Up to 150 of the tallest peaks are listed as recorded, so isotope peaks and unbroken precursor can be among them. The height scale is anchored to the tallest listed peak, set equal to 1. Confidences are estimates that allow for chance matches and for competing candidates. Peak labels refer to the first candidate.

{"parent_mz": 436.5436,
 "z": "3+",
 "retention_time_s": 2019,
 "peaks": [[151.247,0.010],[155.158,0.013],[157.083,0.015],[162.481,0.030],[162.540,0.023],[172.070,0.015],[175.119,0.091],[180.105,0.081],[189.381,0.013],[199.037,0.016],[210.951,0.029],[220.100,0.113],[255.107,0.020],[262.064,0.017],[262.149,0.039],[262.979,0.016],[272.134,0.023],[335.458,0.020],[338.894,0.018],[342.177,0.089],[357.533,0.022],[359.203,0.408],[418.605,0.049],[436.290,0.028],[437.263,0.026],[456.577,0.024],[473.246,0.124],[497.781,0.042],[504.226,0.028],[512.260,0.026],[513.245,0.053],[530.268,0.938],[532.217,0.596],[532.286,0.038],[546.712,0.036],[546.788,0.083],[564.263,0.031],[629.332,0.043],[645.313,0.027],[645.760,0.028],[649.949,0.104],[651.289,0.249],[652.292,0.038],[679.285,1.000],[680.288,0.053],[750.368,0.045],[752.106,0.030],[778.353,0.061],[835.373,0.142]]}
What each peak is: 172.070 -> internal GN, 175.119 -> y1, 180.105 -> y3²⁺, 255.107 -> b2-NH3, 262.149 -> y2, 272.134 -> b2, 342.177 -> y3-NH3, 359.203 -> y3, 473.246 -> y4, 512.260 -> y5-H2O, 513.245 -> y5-NH3, 530.268 -> y5, 532.217 -> b4, 629.332 -> y6, 651.289 -> a5, 652.292 -> a5 M+1, 679.285 -> b5, 680.288 -> b5 M+1, 778.353 -> b6, 835.373 -> b7
ID: DRMEFVGNPSR (0.99)
Calculated monoisotopic mass: 1306.6088 Da | Share of listed intensity explained: 81% | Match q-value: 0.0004 | Neutral mass: 1306.609 Da | Stretches of unproven order: D1-R2, M3-E4

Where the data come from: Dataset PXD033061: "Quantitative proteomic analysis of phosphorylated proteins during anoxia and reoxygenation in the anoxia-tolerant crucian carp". Taxon: Carassius carassius. Recorded for this sample: material: brain; extract: phosphopeptides (TiO2 enrichment). Protein cleavage by trypsin. The instrument was Q Exactive.